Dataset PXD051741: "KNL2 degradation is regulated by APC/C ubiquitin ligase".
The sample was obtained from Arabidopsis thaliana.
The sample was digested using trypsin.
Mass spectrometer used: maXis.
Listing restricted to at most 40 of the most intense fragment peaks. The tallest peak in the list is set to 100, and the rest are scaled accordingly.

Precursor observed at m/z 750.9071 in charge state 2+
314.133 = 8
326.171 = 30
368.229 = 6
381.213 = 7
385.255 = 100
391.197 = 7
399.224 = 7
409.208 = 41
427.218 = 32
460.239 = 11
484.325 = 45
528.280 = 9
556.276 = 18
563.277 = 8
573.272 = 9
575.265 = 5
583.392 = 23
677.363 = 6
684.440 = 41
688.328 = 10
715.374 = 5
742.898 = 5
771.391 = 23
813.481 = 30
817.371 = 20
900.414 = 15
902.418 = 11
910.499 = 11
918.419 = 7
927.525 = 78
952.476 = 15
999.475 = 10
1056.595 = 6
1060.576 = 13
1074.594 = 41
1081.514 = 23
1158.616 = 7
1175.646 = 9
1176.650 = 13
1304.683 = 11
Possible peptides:
1. [Delta:H(2)C(2)]-LGETFNETVVPLR | strong
Mods: an acetaldehyde adduct on the N-terminus; Calculated mass: 1499.7984 Da; Bonds covered: 9 of 12; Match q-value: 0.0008; Neutral mass: 1499.800 Da
Peak identities: {"b3": 326.17, "y3-NH3": 368.23, "y3": 385.26, "a4": 399.22, "b4-H2O": 409.21, "b4": 427.22, "y4": 484.33, "b5-H2O": 556.28, "y5": 583.39, "y6": 684.44, "b6": 688.33, "y7": 813.48, "b7": 817.37, "b8-H2O": 900.41, "y8-NH3": 910.50, "b8": 918.42, "y8": 927.53, "b9-H2O": 999.48, "y9": 1074.59, "y10-NH3": 1158.62, "y10": 1175.65, "y11": 1304.68}